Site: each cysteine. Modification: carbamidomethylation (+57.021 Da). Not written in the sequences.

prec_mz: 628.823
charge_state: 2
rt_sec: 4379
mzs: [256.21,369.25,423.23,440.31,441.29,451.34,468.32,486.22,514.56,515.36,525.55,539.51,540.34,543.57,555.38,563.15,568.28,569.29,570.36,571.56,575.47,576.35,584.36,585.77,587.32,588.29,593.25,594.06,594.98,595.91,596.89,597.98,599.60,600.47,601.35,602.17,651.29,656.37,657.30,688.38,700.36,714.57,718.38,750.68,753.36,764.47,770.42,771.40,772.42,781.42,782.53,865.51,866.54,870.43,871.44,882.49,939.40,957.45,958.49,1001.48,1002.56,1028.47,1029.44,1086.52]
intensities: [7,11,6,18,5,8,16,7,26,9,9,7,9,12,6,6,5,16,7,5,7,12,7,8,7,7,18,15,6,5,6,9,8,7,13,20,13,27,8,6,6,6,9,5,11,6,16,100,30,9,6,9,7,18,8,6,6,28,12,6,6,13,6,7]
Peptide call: GLESVDSEALAR(+10) (prob. 0.99)
Modifications: a heavy SILAC label on R12; Bonds covered: 8 of 11; Protein's organism: Homo sapiens; Precursor neutral mass: 1255.631 Da
Peak identities: y7 at 771.40; y7 13C at 772.42; y9 at 957.45; y6 at 656.37; y4 at 440.31; y8 or b9-H2O at 870.43; y5 at 569.29; b5-H2O at 468.32; b6 at 601.35; y9 13C at 958.49; y7-H2O at 753.36; y3 at 369.25; y6 13C at 657.30; y5 13C at 570.36; b5 at 486.22; y2 at 256.21; y10 at 1086.52; y4-NH3 at 423.23; b7 at 688.38; b10 at 1001.48; y9-H2O at 939.40; y4 13C at 441.29

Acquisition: Source species: Homo sapiens. Recorded for this sample: strain: RPE-1; material: cell lysate; extract: GFP nanotrap immunoprecipitation; silac channels: GFP (light), GFP-SNX3 (medium), GFP-SNX12 (heavy). For digestion, trypsin was used. Fragment spectra were generated by CID and measured on LTQ Orbitrap Velos. Fragments were measured at unit resolution, so match them within 0.5 m/z.